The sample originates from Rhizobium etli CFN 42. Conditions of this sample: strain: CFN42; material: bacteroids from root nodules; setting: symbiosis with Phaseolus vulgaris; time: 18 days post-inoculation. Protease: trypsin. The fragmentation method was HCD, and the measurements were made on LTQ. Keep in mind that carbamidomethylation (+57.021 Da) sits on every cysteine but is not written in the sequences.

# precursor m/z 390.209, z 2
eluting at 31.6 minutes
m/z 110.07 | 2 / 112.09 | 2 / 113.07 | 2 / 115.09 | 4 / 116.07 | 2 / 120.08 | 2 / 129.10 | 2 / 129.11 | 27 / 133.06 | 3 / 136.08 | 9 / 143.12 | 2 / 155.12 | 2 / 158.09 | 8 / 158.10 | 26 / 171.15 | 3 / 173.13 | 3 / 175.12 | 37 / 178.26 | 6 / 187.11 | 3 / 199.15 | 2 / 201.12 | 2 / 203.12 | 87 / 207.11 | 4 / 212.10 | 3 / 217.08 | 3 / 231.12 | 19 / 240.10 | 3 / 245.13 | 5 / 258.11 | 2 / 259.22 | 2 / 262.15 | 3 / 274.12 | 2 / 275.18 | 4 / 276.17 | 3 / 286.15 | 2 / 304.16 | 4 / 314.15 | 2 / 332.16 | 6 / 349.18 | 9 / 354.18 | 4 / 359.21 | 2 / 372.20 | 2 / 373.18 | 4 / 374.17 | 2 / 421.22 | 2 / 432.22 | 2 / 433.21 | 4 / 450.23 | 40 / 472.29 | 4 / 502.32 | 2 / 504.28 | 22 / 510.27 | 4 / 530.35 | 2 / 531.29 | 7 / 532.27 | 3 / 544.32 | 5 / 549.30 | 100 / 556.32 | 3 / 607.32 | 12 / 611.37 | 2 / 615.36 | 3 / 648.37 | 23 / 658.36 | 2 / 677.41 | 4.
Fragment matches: 175.12 is y1+ +R, 262.15 is y2+ +S, 349.18 is y3+ +S, 450.23 is y4+ +T, 549.30 is y5+ +V, 648.37 is y6+ +V, 231.12 is b2+ +MV, 158.09 is y1-NH3+, 245.13 is y2-NH3+, 332.16 is y3-NH3+, 432.22 is y4-H2O+, 433.21 is y4-NH3+, 531.29 is y5-H2O+, 532.27 is y5-NH3+, 203.12 is a2+, 171.15 is internal VV-CO, 173.13 is internal VT-CO, 199.15 is internal VV, 201.12 is internal VT, 112.09 is Imm-R-NH3
Match: MVVTSSR (prob. 99%)
PTMs: none
Chemical formula: C31H58N10O11S
Explained intensity: 64%
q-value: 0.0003
Measured neutral mass: 778.403 Da